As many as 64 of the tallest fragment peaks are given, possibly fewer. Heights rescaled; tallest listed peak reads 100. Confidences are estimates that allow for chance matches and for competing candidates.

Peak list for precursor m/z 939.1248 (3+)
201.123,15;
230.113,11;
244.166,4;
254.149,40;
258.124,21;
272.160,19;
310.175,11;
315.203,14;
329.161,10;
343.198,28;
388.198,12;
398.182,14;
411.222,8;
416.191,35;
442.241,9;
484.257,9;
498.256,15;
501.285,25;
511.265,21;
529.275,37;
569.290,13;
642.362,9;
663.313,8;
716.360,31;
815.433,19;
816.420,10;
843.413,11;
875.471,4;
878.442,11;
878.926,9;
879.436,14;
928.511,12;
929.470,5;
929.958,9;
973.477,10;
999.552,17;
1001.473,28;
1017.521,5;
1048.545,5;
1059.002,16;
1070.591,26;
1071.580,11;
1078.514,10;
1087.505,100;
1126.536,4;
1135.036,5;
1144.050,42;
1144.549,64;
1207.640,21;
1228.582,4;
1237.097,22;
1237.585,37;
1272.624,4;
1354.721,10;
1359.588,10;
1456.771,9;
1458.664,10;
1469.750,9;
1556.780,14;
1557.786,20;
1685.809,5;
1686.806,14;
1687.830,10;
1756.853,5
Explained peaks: 201.123 = b2, 230.113 = int SAA, 244.166 = a3, 254.149 = b3-18, 258.124 = int AW, 272.160 = b3, 310.175 = y2, 315.203 = a4, 329.161 = int AAW, 343.198 = b4, 411.222 = y3, 416.191 = int SAAW, 498.256 = y4, 501.285 = a5, 511.265 = b5-18, 529.275 = b5, 569.290 = y5, 642.362 = b6, 716.360 = y6, 815.433 = y7, 843.413 = y15^2, 878.926 = y16^2, 928.511 = y8, 929.470 = y17^2, 999.552 = y9, 1001.473 = y19^2, 1059.002 = y20^2, 1070.591 = y10, 1078.514 = y21-18^2, 1087.505 = y21^2, 1135.036 = y22-18^2, 1144.050 = y22^2, 1144.549 = y22^2 isotope, 1207.640 = y11, 1228.582 = y23-17^2, 1237.097 = y23^2, 1272.624 = y24^2, 1354.721 = y12, 1469.750 = y13, 1556.780 = y14, 1557.786 = y14 isotope, 1685.809 = y15, 1756.853 = y16
Rank 1: ISAAWIGDGSTAESDFHAALVFASTYK, 99%
Molecular formula: C128H187N31O41; Calculated mass: 2814.3501 Da; Matched intensity: 79%; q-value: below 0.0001; Source protein: 2-oxoisovalerate dehydrogenase subunit alpha (Pden_4757, A1BBC4); Taxon: Paracoccus denitrificans; Observed mass: 2814.353 Da; Stretches of unproven order: I1-S2, G9-S10, Y26-K27

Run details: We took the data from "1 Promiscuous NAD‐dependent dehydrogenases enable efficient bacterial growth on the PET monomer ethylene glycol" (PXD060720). Organism of origin: Paracoccus denitrificans SD1. Proteins were subjected to digestion with trypsin. Fragmentation: HCD; instrument: Orbitrap Exploris 480.